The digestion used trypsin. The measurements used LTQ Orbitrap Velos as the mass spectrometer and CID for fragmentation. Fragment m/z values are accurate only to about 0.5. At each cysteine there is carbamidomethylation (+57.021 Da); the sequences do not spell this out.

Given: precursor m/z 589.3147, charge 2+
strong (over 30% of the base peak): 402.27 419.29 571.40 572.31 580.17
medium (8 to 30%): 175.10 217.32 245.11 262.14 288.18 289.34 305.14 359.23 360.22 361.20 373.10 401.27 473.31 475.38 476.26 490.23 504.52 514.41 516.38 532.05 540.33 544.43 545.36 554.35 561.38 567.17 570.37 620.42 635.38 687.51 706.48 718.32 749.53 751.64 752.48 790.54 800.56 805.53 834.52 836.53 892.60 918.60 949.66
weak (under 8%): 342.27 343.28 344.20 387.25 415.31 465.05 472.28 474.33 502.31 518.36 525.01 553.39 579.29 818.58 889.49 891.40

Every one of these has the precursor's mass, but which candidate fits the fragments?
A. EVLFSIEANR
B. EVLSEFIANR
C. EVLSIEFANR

Select B (EVLSEFIANR).

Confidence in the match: 0.99
Matched peaks:
580.17	precursor-H2O++
360.22	y3
620.42	y5
836.53	y7
949.66	y8
473.31	y4
475.38	y8++
749.53	y6
800.56	b7-H2O
175.10	y1
790.54	a7
401.27	a4
540.33	b5-H2O
361.20	y3 isotope
889.49	b8
525.01	y9++